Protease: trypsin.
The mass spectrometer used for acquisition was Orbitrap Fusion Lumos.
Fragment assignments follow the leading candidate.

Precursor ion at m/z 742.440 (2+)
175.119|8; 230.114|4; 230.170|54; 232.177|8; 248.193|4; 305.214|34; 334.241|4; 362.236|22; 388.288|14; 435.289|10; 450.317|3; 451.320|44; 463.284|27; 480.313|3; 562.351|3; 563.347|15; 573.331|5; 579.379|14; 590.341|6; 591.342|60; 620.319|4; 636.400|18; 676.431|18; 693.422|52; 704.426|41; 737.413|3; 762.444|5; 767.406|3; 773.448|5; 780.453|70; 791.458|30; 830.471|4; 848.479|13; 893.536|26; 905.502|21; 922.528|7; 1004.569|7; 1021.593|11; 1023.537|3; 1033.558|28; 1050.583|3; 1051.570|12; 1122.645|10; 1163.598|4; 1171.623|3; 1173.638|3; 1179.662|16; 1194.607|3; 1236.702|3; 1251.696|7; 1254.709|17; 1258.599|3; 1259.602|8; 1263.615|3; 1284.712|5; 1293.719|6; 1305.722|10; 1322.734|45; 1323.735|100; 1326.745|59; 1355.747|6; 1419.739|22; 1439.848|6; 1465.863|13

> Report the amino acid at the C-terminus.
It is lysine (K).

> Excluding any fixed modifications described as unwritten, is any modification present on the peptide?
Yes. To be listed: a TMTpro tag on the N-terminus and a TMTpro tag on K9.

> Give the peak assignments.
230.11: internal TQ | 305.21: cleaved tag | 334.24: a1 | 362.24: b1 | 435.29: a2 | 451.32: y1 | 463.28: b2 | 562.35: y2-NH3 | 563.35: a3 | 573.33: b3-H2O | 579.38: y2 | 591.34: b3 | 636.40: y3 | 676.43: a4 | 693.42: y4 | 704.43: b4 | 762.44: y5-H2O | 773.45: b5-H2O | 780.45: y5 | 791.46: b5 | 830.47: b6-H2O | 848.48: b6 | 893.54: y6 | 905.50: b7 | 1004.57: y7-NH3 | 1021.59: y7 | 1033.56: b8 | 1122.65: y8

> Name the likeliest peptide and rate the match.
  [TMTpro]-GTQLSGGQK[TMTpro], 0.99

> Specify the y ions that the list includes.
y1, y2, y3, y4, y5, y6, y7 and y8.

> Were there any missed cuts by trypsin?
Missed cleavages: none.

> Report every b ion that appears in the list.
b1, b2, b3, b4, b5, b6, b7 and b8.

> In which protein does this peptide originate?
Phosphatidylcholine translocator ABCB4 (Abcb4, P21440), residues 1169 to 1177 (other genes whose proteins hold it: 2).